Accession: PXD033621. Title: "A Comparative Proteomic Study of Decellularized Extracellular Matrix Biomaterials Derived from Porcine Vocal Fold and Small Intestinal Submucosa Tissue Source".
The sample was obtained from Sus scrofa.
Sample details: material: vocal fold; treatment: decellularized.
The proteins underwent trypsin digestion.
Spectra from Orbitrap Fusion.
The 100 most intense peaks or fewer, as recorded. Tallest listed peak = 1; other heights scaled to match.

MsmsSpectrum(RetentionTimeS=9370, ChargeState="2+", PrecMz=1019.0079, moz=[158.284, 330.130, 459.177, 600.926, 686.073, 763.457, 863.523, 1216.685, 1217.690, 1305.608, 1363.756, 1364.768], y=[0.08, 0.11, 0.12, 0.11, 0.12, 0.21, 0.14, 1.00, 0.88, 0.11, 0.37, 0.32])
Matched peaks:
m/z 1216.685: y10
m/z 1363.756: y11 +F
m/z 330.130: b3 +DDV
m/z 459.177: b4 +E
m/z 1217.690: y10 iso1
m/z 1364.768: y11 iso1
Candidates:
#1 DDVESQFPAWVSQFLLR | 0.90
Molecular formula: C94H137N23O28
Cleavages seen: 4 of 16
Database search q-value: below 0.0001
Source protein: Sad1 and UNC84 domain containing 2 (SUN2, A0A8W4FNM2)
Residues: 485-501
Species: Sus scrofa
Observed mass: 2036.001 Da
Order not shown by the fragments: D1-V3, S5-Q6, P8-R17